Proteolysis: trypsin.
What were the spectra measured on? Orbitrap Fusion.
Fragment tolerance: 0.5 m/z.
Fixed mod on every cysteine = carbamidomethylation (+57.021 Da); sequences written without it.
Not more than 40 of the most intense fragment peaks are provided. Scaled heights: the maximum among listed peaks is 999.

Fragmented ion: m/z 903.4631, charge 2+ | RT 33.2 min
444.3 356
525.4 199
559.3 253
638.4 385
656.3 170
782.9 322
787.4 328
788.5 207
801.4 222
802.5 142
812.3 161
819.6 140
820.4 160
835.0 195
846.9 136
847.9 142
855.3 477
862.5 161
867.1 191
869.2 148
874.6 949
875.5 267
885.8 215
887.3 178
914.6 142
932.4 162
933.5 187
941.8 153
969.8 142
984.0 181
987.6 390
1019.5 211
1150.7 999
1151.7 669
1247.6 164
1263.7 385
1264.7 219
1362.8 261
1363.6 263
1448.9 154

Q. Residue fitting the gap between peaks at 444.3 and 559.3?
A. They sit 115.0 apart, and that matches aspartate (D) (residue mass 115.0).

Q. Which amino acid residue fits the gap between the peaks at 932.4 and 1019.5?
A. The gap equals 87.1 and corresponds to serine (S), which has a residue mass of 87.0.

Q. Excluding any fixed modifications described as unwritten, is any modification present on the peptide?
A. No, there is none to report.

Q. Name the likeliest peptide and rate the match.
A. EIDGQIYLSLDDPSLK
Probability correct: 99%

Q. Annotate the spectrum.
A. 444.3 (y4); 559.3 (y5); 638.4 (b6-H2O); 656.3 (b6); 782.9 (y14++); 787.4 (y7); 788.5 (y7 isotope); 801.4 (b7-H2O); 819.6 (b7); 874.6 (y8); 875.5 (y8 isotope); 932.4 (b8); 987.6 (y9); 1019.5 (b9); 1150.7 (y10); 1151.7 (y10 isotope); 1247.6 (b11); 1263.7 (y11); 1264.7 (y11 isotope); 1362.8 (b12); 1363.6 (b12 isotope); 1448.9 (y13)

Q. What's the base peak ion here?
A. m/z 1150.7 is assigned as y10, that is, the last 10 residues (YLSLDDPSLK), charge 1+.

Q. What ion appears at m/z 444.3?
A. Peak m/z 444.3 -> y4: the last 4 residues (PSLK), charge 1+.

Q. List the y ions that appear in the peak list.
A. y4, y5, y7, y8, y9, y10, y11, y13 and y14.

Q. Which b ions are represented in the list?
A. b6, b7, b8, b9, b11 and b12.